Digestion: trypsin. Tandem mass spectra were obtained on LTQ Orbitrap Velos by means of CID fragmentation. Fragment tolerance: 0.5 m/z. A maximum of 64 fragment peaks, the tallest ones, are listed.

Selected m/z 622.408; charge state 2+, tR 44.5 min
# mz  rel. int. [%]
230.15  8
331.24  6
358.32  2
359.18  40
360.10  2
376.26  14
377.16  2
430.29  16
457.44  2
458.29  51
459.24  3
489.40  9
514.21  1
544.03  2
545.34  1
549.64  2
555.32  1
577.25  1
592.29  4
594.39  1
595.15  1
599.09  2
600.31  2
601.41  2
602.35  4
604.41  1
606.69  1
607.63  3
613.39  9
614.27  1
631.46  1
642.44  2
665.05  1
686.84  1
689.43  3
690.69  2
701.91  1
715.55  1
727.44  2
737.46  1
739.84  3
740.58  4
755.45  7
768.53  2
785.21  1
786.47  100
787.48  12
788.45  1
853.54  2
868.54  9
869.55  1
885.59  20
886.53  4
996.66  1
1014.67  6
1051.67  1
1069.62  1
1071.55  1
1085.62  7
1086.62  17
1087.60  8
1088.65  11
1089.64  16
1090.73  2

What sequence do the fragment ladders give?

The precursor has m/z 622.408 and charge 2+, which gives a neutral mass of 1242.801 Da.

From a start of water plus a proton (19.018), the y ions read from the C-terminal end:
y1 376.26: +357.24 = K(+229.16)
y2 489.40: +113.14 = L/I
y3 602.35: +112.95 = L/I
y4 689.43: +87.08 = S
y5 786.47: +97.04 = P
y6 885.59: +99.12 = V
Interval from the last y ion to the full peptide (MH+): 358.22 = E with the terminal +229.16

b ladder as read from the N-terminus, with a proton (1.007) as the base:
b1 359.18: +358.17 = E with the terminal +229.16
b2 458.29: +99.11 = V
b4 642.44: +184.15 = possibly A + L/I, or P + S
b5 755.45: +113.01 = L/I
b6 868.54: +113.09 = L/I
MH+ - H2O - last b ion: 357.26 = K(+229.16)

We match the spectrum to (+229.16)-EVPSLLK(+229.16), calculated mass 1242.795 Da. Telling L from I takes more than these masses.

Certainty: confident, 99%
Fragment ions:
m/z 376.26: y1
m/z 489.40: y2
m/z 602.35: y3
m/z 689.43: y4
m/z 786.47: y5
m/z 885.59: y6
m/z 359.18: b1
m/z 458.29: b2
m/z 642.44: b4
m/z 755.45: b5
m/z 868.54: b6
m/z 768.53: y5-H2O
m/z 331.24: a1
m/z 430.29: a2
m/z 613.39: parent-H2O++
m/z 360.10: b1 isotope
m/z 377.16: y1 isotope
m/z 459.24: b2 isotope
m/z 787.48: y5 isotope
m/z 869.55: b6 isotope
m/z 886.53: y6 isotope